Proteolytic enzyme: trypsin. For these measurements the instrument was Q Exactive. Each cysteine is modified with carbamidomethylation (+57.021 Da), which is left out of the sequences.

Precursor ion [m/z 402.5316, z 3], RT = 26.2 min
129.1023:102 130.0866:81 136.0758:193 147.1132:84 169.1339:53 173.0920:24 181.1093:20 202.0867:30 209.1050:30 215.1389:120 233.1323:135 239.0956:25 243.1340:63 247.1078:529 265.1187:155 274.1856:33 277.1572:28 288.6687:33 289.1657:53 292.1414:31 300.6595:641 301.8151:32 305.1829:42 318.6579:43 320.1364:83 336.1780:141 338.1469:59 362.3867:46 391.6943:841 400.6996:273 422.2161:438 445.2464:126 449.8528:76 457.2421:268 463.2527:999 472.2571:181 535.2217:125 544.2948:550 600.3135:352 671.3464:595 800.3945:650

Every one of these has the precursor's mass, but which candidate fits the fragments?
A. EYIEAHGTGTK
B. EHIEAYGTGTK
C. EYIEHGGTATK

A
Tally of matched b and y ions: 10 for A, 3 for B and 6 for C.

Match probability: 99%
Fragment ions: 463.2527 (y5), 391.6943 (y8-H2O 2+), 800.3945 (y8), 300.6595 (y6 2+), 671.3464 (y7), 600.3135 (y6), 400.6996 (y8 2+), 457.2421 (y9 2+), 136.0758 (imm Y), 265.1187 (a2), 336.1780 (y7 2+), 445.2464 (y5-H2O), 215.1389 (internal-IE-CO), 129.1023 (y1-H2O), 147.1132 (y1), 320.1364 (internal-EAH-H2O), 130.0866 (y1-NH3), 243.1340 (internal-IE), 338.1469 (internal-EAH), 305.1829 (y3), 209.1050 (internal-AH), 277.1572 (internal-YI), 181.1093 (internal-AH-CO)